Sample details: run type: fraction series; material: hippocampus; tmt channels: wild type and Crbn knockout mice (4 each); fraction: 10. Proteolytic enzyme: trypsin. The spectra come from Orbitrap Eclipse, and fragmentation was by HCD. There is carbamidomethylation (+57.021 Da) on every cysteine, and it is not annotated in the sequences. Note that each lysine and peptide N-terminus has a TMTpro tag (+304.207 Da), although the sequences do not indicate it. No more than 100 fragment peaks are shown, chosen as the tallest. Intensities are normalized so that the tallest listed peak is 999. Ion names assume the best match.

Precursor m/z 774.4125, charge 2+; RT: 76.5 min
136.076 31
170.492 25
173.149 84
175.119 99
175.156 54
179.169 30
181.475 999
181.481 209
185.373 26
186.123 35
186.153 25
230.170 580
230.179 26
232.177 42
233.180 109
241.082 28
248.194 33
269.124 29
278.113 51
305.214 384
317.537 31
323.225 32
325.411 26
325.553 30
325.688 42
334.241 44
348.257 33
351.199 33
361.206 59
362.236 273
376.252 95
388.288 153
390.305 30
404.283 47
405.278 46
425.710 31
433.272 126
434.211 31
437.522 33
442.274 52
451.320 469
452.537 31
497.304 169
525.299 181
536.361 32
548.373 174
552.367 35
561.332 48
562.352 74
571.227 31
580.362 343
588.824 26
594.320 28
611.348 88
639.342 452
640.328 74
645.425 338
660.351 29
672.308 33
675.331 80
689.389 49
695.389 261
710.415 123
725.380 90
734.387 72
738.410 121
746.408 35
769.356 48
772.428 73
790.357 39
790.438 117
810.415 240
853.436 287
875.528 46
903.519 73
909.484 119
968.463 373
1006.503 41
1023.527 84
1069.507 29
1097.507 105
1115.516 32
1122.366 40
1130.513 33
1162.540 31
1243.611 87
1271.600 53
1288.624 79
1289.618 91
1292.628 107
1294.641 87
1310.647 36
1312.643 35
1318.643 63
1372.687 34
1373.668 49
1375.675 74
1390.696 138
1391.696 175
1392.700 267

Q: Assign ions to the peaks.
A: y1 = 451.32; y2 = 580.36; y3 = 695.39; y4 = 810.42; y5 = 909.48; y6 = 1023.53; b1 = 362.24; b2 = 525.30; b3 = 639.34; b4 = 738.41; b5 = 853.44; b6 = 968.46; b7 = 1097.51; y2-H2O = 562.35; y6-NH3 = 1006.50; a1 = 334.24; a2 = 497.30; a3 = 611.35; a4 = 710.42; a7 = 1069.51; imm. Y = 136.08; whole tag = 305.21

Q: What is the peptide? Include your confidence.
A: GYNVN[Deamidated]DEK (99%)

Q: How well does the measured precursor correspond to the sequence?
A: Referenced to the computed m/z of 774.4135, the error is -1.3 ppm.

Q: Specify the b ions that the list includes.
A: b1, b2, b3, b4, b5, b6 and b7.